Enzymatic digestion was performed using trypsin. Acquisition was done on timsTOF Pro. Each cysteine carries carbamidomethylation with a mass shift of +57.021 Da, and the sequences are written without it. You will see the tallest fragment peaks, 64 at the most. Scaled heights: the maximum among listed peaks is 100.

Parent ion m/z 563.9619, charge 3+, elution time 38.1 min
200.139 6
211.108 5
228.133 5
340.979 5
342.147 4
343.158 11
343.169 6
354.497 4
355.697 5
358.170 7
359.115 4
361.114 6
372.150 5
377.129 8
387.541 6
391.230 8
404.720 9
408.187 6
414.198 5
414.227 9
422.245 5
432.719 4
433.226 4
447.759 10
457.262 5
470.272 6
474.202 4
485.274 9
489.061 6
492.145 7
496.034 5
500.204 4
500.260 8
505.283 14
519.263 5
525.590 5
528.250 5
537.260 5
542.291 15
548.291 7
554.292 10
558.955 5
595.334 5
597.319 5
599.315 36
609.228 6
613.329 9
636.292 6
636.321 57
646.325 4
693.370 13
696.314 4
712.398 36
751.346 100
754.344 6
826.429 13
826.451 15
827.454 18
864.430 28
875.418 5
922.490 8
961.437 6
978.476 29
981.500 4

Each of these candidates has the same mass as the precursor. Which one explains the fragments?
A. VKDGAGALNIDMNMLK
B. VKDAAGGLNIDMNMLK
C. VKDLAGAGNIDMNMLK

Option B. Matched b and y ions by option: 11 for A, 14 for B and 10 for C.

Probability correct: 99%
Peak annotations: 751.346 = y6 | 636.321 = y5 | 712.398 = b8 | 599.315 = b7 | 978.476 = y8 | 864.430 = y7 | 826.451 = b9 | 542.291 = b6 | 505.283 = y4 | 343.158 = int. NID | 485.274 = b5 | 404.720 = b9-H2O²⁺ | 414.227 = b4 | 391.230 = y3 | 377.129 = int. MNM | 922.490 = b10-NH3 | 361.114 = int. DMN | 200.139 = int. LN-CO | 470.272 = b10²⁺ | 961.437 = y8-NH3 | 228.133 = int. LN | 519.263 = b11-NH3²⁺ | 432.719 = y7²⁺ | 474.202 = int. NIDM